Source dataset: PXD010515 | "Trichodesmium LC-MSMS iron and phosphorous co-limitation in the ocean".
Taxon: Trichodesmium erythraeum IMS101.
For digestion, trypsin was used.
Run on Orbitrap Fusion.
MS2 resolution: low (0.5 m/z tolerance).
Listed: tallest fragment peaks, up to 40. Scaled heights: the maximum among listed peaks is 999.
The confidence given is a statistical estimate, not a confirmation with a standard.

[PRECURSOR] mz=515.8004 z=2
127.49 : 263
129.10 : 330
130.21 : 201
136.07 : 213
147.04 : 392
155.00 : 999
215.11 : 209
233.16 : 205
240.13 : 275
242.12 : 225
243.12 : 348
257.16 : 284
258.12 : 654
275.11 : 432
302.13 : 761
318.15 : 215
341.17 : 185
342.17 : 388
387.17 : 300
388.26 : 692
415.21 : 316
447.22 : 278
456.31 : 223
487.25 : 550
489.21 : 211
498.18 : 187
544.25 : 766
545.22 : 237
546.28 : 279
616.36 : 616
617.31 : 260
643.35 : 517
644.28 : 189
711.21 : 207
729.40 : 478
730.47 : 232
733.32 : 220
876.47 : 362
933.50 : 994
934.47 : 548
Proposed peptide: PGFLEVLQK 99%
Elemental formula: C49H79N11O13
Calculated mass: 1029.5859 Da
Explained intensity: 70%
Bond coverage: 8 of 8
Source protein: Spermatogenesis-associated protein 20-like TRX domain-containing protein (Tery_0863, Q117Q5)
Protein positions: 133-141
Organism: Trichodesmium erythraeum
Observed mass: 1029.586 Da
Order not shown by the fragments: none
Ions assigned:
| m/z | ion |
|---|---|
| 129.10 | y1-H2O |
| 147.04 | y1 |
| 155.00 | b2 |
| 257.16 | y2-H2O |
| 258.12 | y2-NH3 |
| 275.11 | y2 |
| 302.13 | b3 |
| 388.26 | y3 |
| 415.21 | b4 |
| 487.25 | y4 |
| 544.25 | b5 |
| 545.22 | b5+i |
| 616.36 | y5 |
| 617.31 | y5+i |
| 643.35 | b6 |
| 644.28 | b6+i |
| 729.40 | y6 |
| 730.47 | y6+i |
| 876.47 | y7 |
| 933.50 | y8 |
| 934.47 | y8+i |